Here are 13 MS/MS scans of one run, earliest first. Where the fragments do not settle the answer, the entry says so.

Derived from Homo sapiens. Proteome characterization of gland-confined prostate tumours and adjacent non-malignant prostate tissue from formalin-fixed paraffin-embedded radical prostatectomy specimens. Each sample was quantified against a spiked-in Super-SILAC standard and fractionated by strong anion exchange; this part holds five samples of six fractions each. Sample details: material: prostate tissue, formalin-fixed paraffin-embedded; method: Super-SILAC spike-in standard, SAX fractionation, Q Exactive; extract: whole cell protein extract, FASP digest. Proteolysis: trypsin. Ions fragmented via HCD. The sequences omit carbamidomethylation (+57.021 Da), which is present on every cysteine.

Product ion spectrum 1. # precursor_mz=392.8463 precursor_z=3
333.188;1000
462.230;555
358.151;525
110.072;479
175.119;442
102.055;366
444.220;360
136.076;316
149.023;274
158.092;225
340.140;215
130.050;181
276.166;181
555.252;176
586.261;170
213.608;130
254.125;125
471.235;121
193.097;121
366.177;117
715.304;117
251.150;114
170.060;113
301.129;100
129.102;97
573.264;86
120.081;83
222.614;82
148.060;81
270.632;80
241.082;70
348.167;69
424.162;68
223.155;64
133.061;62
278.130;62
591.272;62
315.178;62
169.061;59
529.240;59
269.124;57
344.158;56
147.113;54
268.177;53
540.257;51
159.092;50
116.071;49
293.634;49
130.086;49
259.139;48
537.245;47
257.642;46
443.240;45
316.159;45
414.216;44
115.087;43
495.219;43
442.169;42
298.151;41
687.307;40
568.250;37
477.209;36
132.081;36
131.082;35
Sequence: GYHLN[Deamidated]EEGTR
Certainty: 0.99
Chemical formula: C49H73N15O19
Species: Homo sapiens
Neutral mass: 1175.517 Da
Annotated peaks:
m/z 102.06: Imm-E
m/z 110.07: Imm-H
m/z 136.08: Imm-Y
m/z 158.09: y1-NH3
m/z 175.12: y1
m/z 193.10: a2
m/z 222.61: y4-H2O++
m/z 223.16: int HL-CO
m/z 251.15: int HL
m/z 259.14: y2-NH3
m/z 276.17: y2
m/z 293.63: b5++
m/z 301.13: int YH
m/z 315.18: y3-H2O
m/z 316.16: y3-NH3
m/z 333.19: y3
m/z 340.14: b3-H2O
m/z 358.15: b3
m/z 366.18: int HLN[Deamidated]
m/z 414.22: int YHL
m/z 443.24: a4
m/z 444.22: y4-H2O
m/z 462.23: y4
m/z 471.24: b4
m/z 495.22: int HLN[Deamidated]E
m/z 529.24: int YHLN[Deamidated]
m/z 568.25: b5-H2O
m/z 573.26: y5-H2O
m/z 586.26: b5
m/z 591.27: y5
m/z 687.31: a6
m/z 715.30: b6

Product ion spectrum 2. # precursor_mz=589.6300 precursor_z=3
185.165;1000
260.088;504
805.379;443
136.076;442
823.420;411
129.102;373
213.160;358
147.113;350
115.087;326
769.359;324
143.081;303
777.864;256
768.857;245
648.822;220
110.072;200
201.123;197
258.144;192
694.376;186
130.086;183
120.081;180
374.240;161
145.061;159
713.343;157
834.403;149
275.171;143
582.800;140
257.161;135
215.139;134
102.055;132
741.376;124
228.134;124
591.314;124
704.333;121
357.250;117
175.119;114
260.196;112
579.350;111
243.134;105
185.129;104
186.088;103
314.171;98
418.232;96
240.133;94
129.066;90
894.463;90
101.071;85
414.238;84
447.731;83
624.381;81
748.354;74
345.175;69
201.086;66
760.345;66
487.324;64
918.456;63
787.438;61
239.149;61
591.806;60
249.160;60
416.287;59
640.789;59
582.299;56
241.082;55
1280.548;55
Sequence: VLEEN[Deamidated]QEHYHIVQK
Certainty: 0.65
Lower-ranked matches: VLEENQ[Deamidated]EHYHIVQK - 0.35
The site of the modification is ambiguous.
Species: Homo sapiens
Neutral mass: 1765.868 Da
Annotated peaks for the first candidate:
m/z 101.07: Imm-Q
m/z 102.06: Imm-E
m/z 110.07: Imm-H
m/z 129.10: y1-H2O
m/z 130.09: y1-NH3
m/z 136.08: Imm-Y
m/z 147.11: y1
m/z 185.17: a2
m/z 213.16: b2
m/z 215.14: int LE-CO
m/z 228.13: int VQ
m/z 243.13: int LE
m/z 257.16: y2-H2O
m/z 258.14: y2-NH3
m/z 275.17: y2
m/z 374.24: y3
m/z 487.32: y4
m/z 582.30: y9-H2O++
m/z 582.80: y9-NH3++
m/z 591.31: y9++
m/z 624.38: y5
m/z 640.79: b10++
m/z 648.82: y10++
m/z 704.33: y11-H2O++
m/z 713.34: y11++
m/z 768.86: y12-H2O++
m/z 769.36: y12-NH3++
m/z 777.86: y12++
m/z 787.44: y6
m/z 834.40: y13++
m/z 1280.55: b10

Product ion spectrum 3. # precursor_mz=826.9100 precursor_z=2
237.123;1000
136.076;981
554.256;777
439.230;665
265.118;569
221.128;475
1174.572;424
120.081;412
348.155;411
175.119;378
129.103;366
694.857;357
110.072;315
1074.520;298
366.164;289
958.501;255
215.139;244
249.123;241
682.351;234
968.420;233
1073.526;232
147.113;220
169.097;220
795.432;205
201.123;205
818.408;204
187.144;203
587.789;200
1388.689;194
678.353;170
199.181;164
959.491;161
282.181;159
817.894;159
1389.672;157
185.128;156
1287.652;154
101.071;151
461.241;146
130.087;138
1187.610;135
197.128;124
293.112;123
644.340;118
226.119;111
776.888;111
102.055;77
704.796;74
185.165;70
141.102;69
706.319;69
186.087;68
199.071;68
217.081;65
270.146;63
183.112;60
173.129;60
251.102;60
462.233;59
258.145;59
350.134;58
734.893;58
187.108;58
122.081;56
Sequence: TYTLTDYLKN[Deamidated]TYR
Certainty: 0.99
Chemical formula: C75H113N17O25
Species: Homo sapiens
Neutral mass: 1651.805 Da
Annotated peaks:
m/z 136.08: Imm-Y
m/z 175.12: y1
m/z 187.14: int TL-CO
m/z 197.13: int TL-H2O
m/z 199.07: int TD-H2O
m/z 215.14: int TL
m/z 217.08: int TD
m/z 237.12: a2
m/z 265.12: b2
m/z 348.16: b3-H2O
m/z 366.16: b3
m/z 439.23: y3
m/z 461.24: b4-H2O
m/z 554.26: y4
m/z 587.79: y9++
m/z 682.35: y5
m/z 694.86: y11++
m/z 795.43: y6
m/z 958.50: y7
m/z 1073.53: y8
m/z 1174.57: y9
m/z 1287.65: y10

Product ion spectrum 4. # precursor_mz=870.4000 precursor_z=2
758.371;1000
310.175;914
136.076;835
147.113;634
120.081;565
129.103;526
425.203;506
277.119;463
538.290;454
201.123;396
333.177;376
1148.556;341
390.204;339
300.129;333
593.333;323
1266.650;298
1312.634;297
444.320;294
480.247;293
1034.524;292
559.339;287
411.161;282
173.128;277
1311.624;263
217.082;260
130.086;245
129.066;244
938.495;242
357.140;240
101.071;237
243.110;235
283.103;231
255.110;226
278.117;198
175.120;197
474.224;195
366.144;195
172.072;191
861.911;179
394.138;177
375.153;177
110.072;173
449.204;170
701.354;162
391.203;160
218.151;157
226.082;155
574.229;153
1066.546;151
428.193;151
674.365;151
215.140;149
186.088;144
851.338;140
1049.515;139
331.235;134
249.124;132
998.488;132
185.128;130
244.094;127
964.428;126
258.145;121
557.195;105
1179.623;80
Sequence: GAGNQYNYIGYLDYK selected as M+1
Certainty: 0.65
Lower-ranked matches: GAGNQ[Deamidated]YNYIGYLDYK - 0.20
Either deamidation, or the instrument picked a heavier isotope.
Species: Homo sapiens
Neutral mass: 1738.785 Da (M+1 peak)
Annotated peaks for the first candidate:
m/z 101.07: a2
m/z 129.07: b2
m/z 129.10: y1-H2O
m/z 130.09: y1-NH3
m/z 136.08: Imm-Y
m/z 147.11: y1
m/z 172.07: int GN
m/z 186.09: b3
m/z 243.11: int NQ
m/z 283.10: b4-NH3
m/z 300.13: b4
m/z 310.18: y2
m/z 411.16: b5-NH3
m/z 425.20: y3
m/z 428.19: b5
m/z 449.20: int GYLD
m/z 538.29: y4
m/z 574.23: b6-NH3
m/z 701.35: y5
m/z 758.37: y6
m/z 851.34: b8-NH3
m/z 964.43: b9-NH3
m/z 1034.52: y8
m/z 1148.56: y9
m/z 1311.62: y10
m/z 1312.63: y10 iso1

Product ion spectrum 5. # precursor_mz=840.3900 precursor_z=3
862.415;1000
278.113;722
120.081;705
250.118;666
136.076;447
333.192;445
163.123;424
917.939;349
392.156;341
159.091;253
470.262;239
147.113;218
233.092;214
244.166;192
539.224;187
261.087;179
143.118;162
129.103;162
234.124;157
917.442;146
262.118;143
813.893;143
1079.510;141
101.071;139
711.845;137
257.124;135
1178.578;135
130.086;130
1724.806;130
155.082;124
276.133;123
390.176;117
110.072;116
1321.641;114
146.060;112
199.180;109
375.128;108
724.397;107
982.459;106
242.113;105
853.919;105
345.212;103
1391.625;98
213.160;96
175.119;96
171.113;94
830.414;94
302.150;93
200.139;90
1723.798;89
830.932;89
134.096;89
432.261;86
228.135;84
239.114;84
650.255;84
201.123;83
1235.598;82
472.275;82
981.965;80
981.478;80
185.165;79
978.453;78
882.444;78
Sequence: NYNFQQPGFTSGTGHFTAMVWK selected as M+1
Certainty: 0.80
Lower-ranked matches: NYNFQQ[Deamidated]PGFTSGTGHFTAMVWK - 0.05; something else - 0.15
Species: Homo sapiens
Neutral mass: 2518.148 Da (M+1 peak)
Annotated peaks for the first candidate:
m/z 101.07: Imm-Q
m/z 110.07: Imm-H
m/z 120.08: Imm-F
m/z 129.10: y1-H2O
m/z 130.09: y1-NH3
m/z 136.08: Imm-Y
m/z 147.11: y1
m/z 155.08: int PG
m/z 159.09: Imm-W
m/z 234.12: int NF-CO
m/z 250.12: a2
m/z 257.12: int QQ
m/z 261.09: b2-NH3
m/z 262.12: int NF
m/z 276.13: int FQ
m/z 278.11: b2
m/z 302.15: int PGF
m/z 333.19: y2
m/z 375.13: b3-NH3
m/z 390.18: int NFQ
m/z 392.16: b3
m/z 432.26: y3
m/z 539.22: b4
m/z 650.26: b5-NH3
m/z 711.85: y13++
m/z 813.89: y15++
m/z 862.42: y16++
m/z 917.44: y17-H2O++
m/z 917.94: y17-NH3++
m/z 981.48: y18-H2O++
m/z 981.97: y18-NH3++
m/z 982.46: y18-NH3++ iso1
m/z 1321.64: y12

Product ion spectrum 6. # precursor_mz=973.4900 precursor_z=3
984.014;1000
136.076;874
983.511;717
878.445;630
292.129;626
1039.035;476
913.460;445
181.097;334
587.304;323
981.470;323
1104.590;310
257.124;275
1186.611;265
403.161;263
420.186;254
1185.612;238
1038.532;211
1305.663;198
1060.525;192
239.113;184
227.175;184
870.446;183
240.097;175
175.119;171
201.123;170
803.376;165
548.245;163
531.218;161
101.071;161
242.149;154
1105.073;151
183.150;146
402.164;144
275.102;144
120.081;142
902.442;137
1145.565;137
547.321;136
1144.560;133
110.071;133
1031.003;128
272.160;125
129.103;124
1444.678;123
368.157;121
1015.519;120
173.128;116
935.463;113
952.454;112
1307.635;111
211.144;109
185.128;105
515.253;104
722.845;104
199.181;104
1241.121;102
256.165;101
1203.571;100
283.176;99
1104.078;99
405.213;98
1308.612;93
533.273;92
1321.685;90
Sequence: YQQQYLQPLPLTHYELVTDAFGHR selected as M+1
Certainty: 0.90
Chemical formula: C135H197N35O38
Species: Homo sapiens
Neutral mass: 2917.448 Da (M+1 peak)
Annotated peaks:
m/z 101.07: Imm-Q
m/z 110.07: Imm-H
m/z 120.08: Imm-F
m/z 136.08: Imm-Y
m/z 173.13: int VT-CO
m/z 175.12: y1
m/z 183.15: int PL-CO
m/z 201.12: int VT
m/z 211.14: int PL
m/z 239.11: int TH
m/z 242.15: int LQ
m/z 257.12: int QQ
m/z 275.10: b2-NH3
m/z 292.13: b2
m/z 403.16: b3-NH3
m/z 405.21: int QYL
m/z 420.19: b3
m/z 531.22: b4-NH3
m/z 533.27: int QQYL
m/z 548.25: b4
m/z 587.30: y5
m/z 722.85: y12++
m/z 803.38: y7
m/z 878.45: y15++
m/z 902.44: y8
m/z 952.45: b7
m/z 983.51: y17++
m/z 984.01: y17++ iso1
m/z 1015.52: y9
m/z 1038.53: y18-H2O++
m/z 1039.04: y18-NH3++
m/z 1104.08: y19++
m/z 1104.59: y19++ iso1
m/z 1144.56: y10
m/z 1145.57: b9-NH3
m/z 1185.61: y20++
m/z 1241.12: y21-NH3++
m/z 1307.64: y11
m/z 1444.68: y12

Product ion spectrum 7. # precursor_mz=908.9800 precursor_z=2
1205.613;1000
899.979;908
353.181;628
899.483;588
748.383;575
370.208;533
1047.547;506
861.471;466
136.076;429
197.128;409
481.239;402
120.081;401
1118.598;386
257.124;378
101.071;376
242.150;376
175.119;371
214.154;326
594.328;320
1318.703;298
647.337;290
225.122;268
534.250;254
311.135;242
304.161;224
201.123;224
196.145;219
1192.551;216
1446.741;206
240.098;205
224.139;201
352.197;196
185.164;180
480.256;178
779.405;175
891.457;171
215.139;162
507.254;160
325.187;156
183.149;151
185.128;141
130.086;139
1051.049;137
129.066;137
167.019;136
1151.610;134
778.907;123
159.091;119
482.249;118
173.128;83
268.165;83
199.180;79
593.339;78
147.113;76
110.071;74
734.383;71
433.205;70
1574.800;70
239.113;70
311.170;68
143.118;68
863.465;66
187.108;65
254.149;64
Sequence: QLQQLSAWLTLTEER selected as M+1
Certainty: 0.90
Chemical formula: C80H130N22O26
Species: Homo sapiens
Neutral mass: 1815.945 Da (M+1 peak)
Annotated peaks:
m/z 101.07: a1
m/z 159.09: Imm-W
m/z 173.13: int LS-CO
m/z 175.12: y1
m/z 197.13: int LT-H2O
m/z 201.12: int LS
m/z 214.15: a2
m/z 215.14: int LT
m/z 224.14: b2-H2O
m/z 225.12: b2-NH3
m/z 242.15: b2
m/z 257.12: int QQ
m/z 304.16: y2
m/z 352.20: b3-H2O
m/z 353.18: b3-NH3
m/z 370.21: b3
m/z 433.21: y3
m/z 480.26: b4-H2O
m/z 481.24: b4-NH3
m/z 534.25: y4
m/z 593.34: b5-H2O
m/z 594.33: b5-NH3
m/z 647.34: y5
m/z 748.38: y6
m/z 778.91: y13-H2O++
m/z 779.41: y13-NH3++
m/z 861.47: y7
m/z 899.48: precursor-H2O++
m/z 899.98: precursor-NH3++
m/z 1047.55: y8
m/z 1118.60: y9
m/z 1151.61: b10-H2O
m/z 1205.61: y10
m/z 1318.70: y11
m/z 1446.74: y12
m/z 1574.80: y13

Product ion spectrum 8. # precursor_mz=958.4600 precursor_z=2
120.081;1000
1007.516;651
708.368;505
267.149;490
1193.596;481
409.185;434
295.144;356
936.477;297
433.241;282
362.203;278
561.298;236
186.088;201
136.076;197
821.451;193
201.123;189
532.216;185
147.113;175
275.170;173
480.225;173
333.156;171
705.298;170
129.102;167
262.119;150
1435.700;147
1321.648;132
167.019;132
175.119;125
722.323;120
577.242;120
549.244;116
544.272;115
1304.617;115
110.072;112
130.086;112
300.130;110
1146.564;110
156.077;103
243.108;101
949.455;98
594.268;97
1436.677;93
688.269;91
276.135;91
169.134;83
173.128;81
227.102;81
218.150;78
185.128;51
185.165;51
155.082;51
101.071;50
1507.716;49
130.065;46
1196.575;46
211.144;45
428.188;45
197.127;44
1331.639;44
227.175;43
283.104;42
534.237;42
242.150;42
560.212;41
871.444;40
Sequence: FFNANQWADIFQASGAK selected as M+1
Certainty: 0.90
Chemical formula: C89H123N23O25
Species: Homo sapiens
Neutral mass: 1914.905 Da (M+1 peak)
Annotated peaks:
m/z 101.07: Imm-Q
m/z 120.08: Imm-F
m/z 129.10: y1-H2O
m/z 130.09: y1-NH3
m/z 147.11: y1
m/z 186.09: int NA
m/z 201.12: y2-NH3
m/z 218.15: y2
m/z 243.11: int NQ
m/z 262.12: int FN
m/z 267.15: a2
m/z 275.17: y3
m/z 276.14: int FQ
m/z 295.14: b2
m/z 300.13: int NAN
m/z 333.16: int FNA
m/z 362.20: y4
m/z 409.19: b3
m/z 428.19: int NANQ
m/z 433.24: y5
m/z 480.23: b4
m/z 544.27: y6-NH3
m/z 561.30: y6
m/z 577.24: b5-NH3
m/z 594.27: b5
m/z 705.30: b6-NH3
m/z 708.37: y7
m/z 722.32: b6
m/z 821.45: y8
m/z 936.48: y9
m/z 949.46: precursor-NH3++
m/z 1007.52: y10
m/z 1193.60: y11
m/z 1304.62: y12-NH3
m/z 1321.65: y12
m/z 1435.70: y13

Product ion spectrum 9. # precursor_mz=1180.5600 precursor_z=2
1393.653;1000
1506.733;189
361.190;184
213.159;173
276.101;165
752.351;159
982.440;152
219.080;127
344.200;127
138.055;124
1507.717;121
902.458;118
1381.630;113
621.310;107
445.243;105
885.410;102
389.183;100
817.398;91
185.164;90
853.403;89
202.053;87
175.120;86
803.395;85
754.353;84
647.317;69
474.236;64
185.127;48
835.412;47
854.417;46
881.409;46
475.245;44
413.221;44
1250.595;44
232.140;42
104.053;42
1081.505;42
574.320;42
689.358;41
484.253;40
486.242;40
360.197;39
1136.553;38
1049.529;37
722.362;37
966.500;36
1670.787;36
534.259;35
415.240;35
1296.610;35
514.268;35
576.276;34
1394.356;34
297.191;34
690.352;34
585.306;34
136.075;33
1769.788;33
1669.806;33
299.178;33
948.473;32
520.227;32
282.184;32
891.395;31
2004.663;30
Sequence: VLMASTSYLPSQVTEMFNQGR selected as M+1
Certainty: 0.90
Chemical formula: C102H163N27O33S2
Species: Homo sapiens
Neutral mass: 2359.105 Da (M+1 peak)
Annotated peaks:
m/z 104.05: Imm-M
m/z 136.08: Imm-Y
m/z 175.12: y1
m/z 185.16: a2
m/z 213.16: b2
m/z 232.14: y2
m/z 344.20: b3
m/z 360.20: y3
m/z 415.24: b4
m/z 474.24: y4
m/z 484.25: b5-H2O
m/z 585.31: b6-H2O
m/z 621.31: y5
m/z 690.35: b7
m/z 752.35: y6
m/z 835.41: y14++
m/z 853.40: b8
m/z 881.41: y7
m/z 948.47: b9-H2O
m/z 966.50: b9
m/z 982.44: y8
m/z 1081.51: y9
m/z 1296.61: y11
m/z 1393.65: y12
m/z 1506.73: y13
m/z 1669.81: y14

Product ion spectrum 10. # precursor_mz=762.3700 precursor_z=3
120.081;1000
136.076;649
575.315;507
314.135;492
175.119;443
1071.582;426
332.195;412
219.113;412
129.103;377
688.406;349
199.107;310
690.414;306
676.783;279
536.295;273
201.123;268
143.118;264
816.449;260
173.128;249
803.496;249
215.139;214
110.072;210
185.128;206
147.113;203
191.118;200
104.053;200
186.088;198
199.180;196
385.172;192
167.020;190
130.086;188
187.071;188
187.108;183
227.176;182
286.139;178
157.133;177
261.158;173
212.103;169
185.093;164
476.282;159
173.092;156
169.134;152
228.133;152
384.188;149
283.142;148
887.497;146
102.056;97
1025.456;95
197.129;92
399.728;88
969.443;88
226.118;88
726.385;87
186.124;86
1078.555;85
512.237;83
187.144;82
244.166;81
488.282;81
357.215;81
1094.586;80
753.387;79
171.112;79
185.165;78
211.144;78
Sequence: AFLVGMYGQ[Deamidated]MDPSAQISEALR
Certainty: 0.65
Lower-ranked matches: AFLVGMYGQMDPSAQISEALR selected as M+1 - 0.20
Either deamidation, or the instrument picked a heavier isotope.
Species: Homo sapiens
Neutral mass: 2284.088 Da
Annotated peaks for the first candidate:
m/z 102.06: Imm-E
m/z 104.05: Imm-M
m/z 120.08: Imm-F
m/z 136.08: Imm-Y
m/z 175.12: y1
m/z 191.12: a2
m/z 219.11: b2
m/z 332.20: b3
m/z 384.19: int PSAQ
m/z 399.73: y7-H2O++
m/z 488.28: b5
m/z 536.30: y10++
m/z 575.32: y5
m/z 688.41: y6
m/z 816.45: y7
m/z 887.50: y8
m/z 1071.58: y10

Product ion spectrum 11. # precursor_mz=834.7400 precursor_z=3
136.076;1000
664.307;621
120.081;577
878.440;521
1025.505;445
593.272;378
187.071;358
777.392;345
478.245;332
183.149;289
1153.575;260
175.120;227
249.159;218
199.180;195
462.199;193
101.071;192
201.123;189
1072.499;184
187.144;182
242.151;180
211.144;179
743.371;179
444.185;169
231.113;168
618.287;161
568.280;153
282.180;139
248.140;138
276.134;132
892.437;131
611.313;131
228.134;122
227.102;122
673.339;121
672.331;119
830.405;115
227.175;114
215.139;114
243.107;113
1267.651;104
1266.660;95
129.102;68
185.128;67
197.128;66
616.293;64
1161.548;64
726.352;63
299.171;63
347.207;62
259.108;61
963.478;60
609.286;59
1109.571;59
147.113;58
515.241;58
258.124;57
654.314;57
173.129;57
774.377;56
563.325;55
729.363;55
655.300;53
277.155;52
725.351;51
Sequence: QFGEPLASNQYLQFTLADMATR selected as M+1
Certainty: 0.85
Lower-ranked matches: something else - 0.15
Chemical formula: C111H169N29O35S
Species: Homo sapiens
Neutral mass: 2501.198 Da (M+1 peak)
Annotated peaks:
m/z 101.07: a1
m/z 120.08: Imm-F
m/z 136.08: Imm-Y
m/z 175.12: y1
m/z 183.15: int PL-CO
m/z 185.13: int LA
m/z 187.07: int GE
m/z 187.14: int TL-CO
m/z 197.13: int TL-H2O
m/z 211.14: int PL
m/z 215.14: int TL
m/z 227.10: int EP
m/z 231.11: y4-NH3++
m/z 242.15: int LQ
m/z 243.11: int NQ
m/z 248.14: a2
m/z 249.16: int YL-CO
m/z 258.12: b2-H2O
m/z 259.11: b2-NH3
m/z 276.13: b2
m/z 277.16: int YL
m/z 282.18: int PLA
m/z 347.21: y3
m/z 444.19: b4-H2O
m/z 462.20: b4
m/z 478.25: y4
m/z 568.28: y10-H2O++
m/z 593.27: y5
m/z 611.31: int PLASNQ
m/z 664.31: y6
m/z 672.33: b6
m/z 673.34: b6 iso1
m/z 726.35: b7-NH3
m/z 743.37: b7
m/z 777.39: y7
m/z 830.41: b8
m/z 878.44: y8
m/z 963.48: y17-NH3++
m/z 1025.51: y9
m/z 1072.50: b10
m/z 1153.58: y10
m/z 1266.66: y11

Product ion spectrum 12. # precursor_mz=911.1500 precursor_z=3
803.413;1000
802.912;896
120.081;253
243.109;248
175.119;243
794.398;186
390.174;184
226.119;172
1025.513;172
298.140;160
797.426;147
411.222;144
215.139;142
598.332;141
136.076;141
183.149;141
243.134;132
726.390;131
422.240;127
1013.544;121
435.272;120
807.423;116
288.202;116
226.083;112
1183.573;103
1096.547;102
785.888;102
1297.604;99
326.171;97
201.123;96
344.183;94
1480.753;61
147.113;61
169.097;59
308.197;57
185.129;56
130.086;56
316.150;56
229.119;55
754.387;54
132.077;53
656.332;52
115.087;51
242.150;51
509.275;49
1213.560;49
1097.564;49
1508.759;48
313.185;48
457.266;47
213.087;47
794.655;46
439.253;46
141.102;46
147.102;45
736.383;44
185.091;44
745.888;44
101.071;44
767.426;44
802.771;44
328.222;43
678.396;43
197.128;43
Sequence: LETLLQSIDLPPLNSANNAQYFLR selected as M+1
Certainty: 0.85
Lower-ranked matches: something else - 0.15
Chemical formula: C123H196N32O38
Species: Homo sapiens
Neutral mass: 2730.428 Da (M+1 peak)
Annotated peaks:
m/z 101.07: Imm-Q
m/z 120.08: Imm-F
m/z 136.08: Imm-Y
m/z 175.12: y1
m/z 201.12: int SI
m/z 215.14: a2
m/z 229.12: int ID
m/z 242.15: int LQ
m/z 243.13: b2
m/z 288.20: y2
m/z 298.14: int SID-H2O
m/z 308.20: int LPP
m/z 316.15: int SID
m/z 326.17: b3-H2O
m/z 328.22: int TLL
m/z 344.18: b3
m/z 422.24: int PPLN
m/z 435.27: y3
m/z 439.25: b4-H2O
m/z 457.27: b4
m/z 598.33: y4
m/z 726.39: y5
m/z 754.39: y13++
m/z 767.43: b7-H2O
m/z 794.40: y14-NH3++
m/z 797.43: y6
m/z 802.91: y14++
m/z 803.41: y14++ iso1
m/z 1013.54: b9
m/z 1025.51: y8
m/z 1096.55: y9
m/z 1183.57: y10
m/z 1297.60: y11

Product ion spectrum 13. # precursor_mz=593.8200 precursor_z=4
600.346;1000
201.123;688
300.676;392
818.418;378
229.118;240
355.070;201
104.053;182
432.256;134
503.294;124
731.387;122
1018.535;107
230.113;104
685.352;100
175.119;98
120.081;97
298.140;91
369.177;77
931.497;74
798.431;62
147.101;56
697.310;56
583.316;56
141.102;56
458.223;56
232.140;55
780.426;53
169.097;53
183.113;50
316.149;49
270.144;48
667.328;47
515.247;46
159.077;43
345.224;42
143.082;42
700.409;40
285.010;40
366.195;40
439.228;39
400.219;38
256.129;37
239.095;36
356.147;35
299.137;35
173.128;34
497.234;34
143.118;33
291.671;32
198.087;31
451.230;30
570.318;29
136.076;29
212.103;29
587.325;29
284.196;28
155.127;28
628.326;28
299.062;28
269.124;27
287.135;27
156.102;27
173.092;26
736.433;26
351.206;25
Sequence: DLSAAGIGLLAAATQSLSMPASLGR selected as M+1
Certainty: 0.85
Lower-ranked matches: DLSAAGIGLLAAATQ[Deamidated]SLSMPASLGR - 0.05
Either deamidation, or the instrument picked a heavier isotope.
Chemical formula: C101H175N29O34S
Species: Homo sapiens
Neutral mass: 2371.251 Da (M+1 peak)
Annotated peaks for the first candidate:
m/z 104.05: Imm-M
m/z 141.10: int PA-CO
m/z 143.08: int AA
m/z 159.08: int SA
m/z 169.10: int PA
m/z 173.09: int AT
m/z 175.12: y1
m/z 201.12: a2
m/z 212.10: int TQ-H2O
m/z 229.12: b2
m/z 230.11: int TQ
m/z 232.14: y2
m/z 256.13: int PAS
m/z 284.20: int IGL
m/z 287.14: int SAAG
m/z 291.67: y6-H2O++
m/z 298.14: b3-H2O
m/z 300.68: y6++
m/z 316.15: b3
m/z 345.22: y3
m/z 366.20: y7++
m/z 369.18: b4-H2O
m/z 432.26: y4
m/z 458.22: b5
m/z 497.23: b6-H2O
m/z 503.29: y5
m/z 515.25: b6
m/z 583.32: y6-NH3
m/z 600.35: y6
m/z 628.33: b7
m/z 685.35: b8
m/z 731.39: y7
m/z 780.43: b9-H2O
m/z 798.43: b9
m/z 818.42: y8
m/z 931.50: y9
m/z 1018.54: y10